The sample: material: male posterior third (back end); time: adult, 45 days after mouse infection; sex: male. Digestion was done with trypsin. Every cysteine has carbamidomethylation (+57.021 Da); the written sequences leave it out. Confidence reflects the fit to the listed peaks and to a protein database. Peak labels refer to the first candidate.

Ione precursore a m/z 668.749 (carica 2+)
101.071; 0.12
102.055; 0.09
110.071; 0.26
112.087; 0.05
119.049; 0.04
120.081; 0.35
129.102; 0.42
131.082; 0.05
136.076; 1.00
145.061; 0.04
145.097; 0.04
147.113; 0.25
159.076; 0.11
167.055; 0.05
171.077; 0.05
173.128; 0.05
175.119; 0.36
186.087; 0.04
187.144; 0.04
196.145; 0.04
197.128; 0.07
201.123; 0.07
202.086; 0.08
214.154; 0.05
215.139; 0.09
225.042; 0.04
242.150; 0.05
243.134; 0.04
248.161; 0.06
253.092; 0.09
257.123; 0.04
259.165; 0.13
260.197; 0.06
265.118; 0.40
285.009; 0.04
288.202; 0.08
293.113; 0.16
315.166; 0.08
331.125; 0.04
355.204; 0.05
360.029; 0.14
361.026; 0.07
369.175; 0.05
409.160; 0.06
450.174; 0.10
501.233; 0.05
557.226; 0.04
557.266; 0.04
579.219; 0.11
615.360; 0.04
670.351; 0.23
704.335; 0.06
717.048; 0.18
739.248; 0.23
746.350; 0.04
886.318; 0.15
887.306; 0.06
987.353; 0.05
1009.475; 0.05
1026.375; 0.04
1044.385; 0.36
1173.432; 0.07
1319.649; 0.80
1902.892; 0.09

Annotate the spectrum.
- 102.055: E immonium
- 112.087: R-NH3 immonium
- 120.081: F immonium
- 131.082: internal-GT-CO
- 136.076: Y immonium
- 159.076: internal-GT
- 175.119: y1+
- 265.118: a2+
- 293.113: b2+
- 450.174: y3+
- 579.219: y4+
- 739.248: y5+
- 886.318: y6+
- 1026.375: y8-H2O+
- 1044.385: y8+
- 1173.432: y9+

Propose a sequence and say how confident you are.
YEGTFCECDR [high, 99%]

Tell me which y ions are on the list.
y1, y3, y4, y5, y6, y8 and y9.

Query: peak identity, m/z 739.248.
The signal at m/z 739.248 corresponds to y5+, namely the last 5 residues (CECDR), charge 1+.

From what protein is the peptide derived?
Integrin beta (beta-Int1, E7BBC0), residues 556 to 565; number of other genes with the same peptide: 1.

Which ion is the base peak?
m/z 136.076 is assigned as Y immonium, that is, the immonium ion of tyrosine.